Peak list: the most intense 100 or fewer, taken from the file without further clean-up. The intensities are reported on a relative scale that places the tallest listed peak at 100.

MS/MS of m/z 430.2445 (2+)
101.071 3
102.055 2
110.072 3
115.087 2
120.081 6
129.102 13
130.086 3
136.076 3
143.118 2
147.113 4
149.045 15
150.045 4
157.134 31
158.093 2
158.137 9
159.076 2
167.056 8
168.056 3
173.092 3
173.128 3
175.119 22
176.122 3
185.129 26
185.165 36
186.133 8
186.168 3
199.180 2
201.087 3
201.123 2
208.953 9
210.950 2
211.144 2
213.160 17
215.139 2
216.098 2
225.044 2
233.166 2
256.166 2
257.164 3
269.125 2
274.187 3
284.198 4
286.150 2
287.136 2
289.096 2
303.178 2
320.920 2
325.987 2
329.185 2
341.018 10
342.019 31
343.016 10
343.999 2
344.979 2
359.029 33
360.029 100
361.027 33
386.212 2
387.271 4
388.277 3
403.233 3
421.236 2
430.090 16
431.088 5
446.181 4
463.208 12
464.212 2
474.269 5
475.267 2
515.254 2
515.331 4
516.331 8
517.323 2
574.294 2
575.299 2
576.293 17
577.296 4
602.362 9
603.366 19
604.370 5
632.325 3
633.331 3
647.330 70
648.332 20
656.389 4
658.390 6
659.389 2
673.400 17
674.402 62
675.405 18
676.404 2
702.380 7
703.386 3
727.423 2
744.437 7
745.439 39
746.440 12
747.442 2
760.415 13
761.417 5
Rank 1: VLAIC(+57.02)QR
Match probability: 99%
Molecular formula: C36H66N12O10S
Calculated mass: 858.4746 Da
Error: -0.1 ppm
Backbone bonds with an ion: 6 of 6
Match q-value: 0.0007
Protein: Serine hydroxymethyltransferase 1 (glyA1, Q9KTG1)
Position in protein: 405-411
Explained peaks: 101.07 is Q immonium; 158.09 is y1-NH3; 175.12 is y1; 176.12 is y1+i; 185.17 is a2; 186.17 is a2+i; 213.16 is b2; 284.20 is b3; 286.15 is y2-NH3; 303.18 is y2; 421.24 is precursor-H2O(2+); 446.18 is y3-NH3; 463.21 is y3; 464.21 is y3+i; 576.29 is y4; 577.30 is y4+i; 647.33 is y5; 648.33 is y5+i; 760.42 is y6; 761.42 is y6+i
Another precursor seems to contribute: LAASQIVR, 2+, precursor 429.26. Ions: 185.13 is b2; 256.17 is b3; 274.19 is y2; 387.27 is y3; 515.33 is y4; 602.36 is y5; 673.40 is y6; 744.44 is y7

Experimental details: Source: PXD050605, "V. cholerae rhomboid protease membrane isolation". Organism(s): Vibrio cholerae O1 biovar El Tor str. N16961. Experimental condition: strain: N16961; material: membrane fraction; fraction: gel band 10. Digested with trypsin. Mass spectrometer used: Orbitrap Fusion Lumos.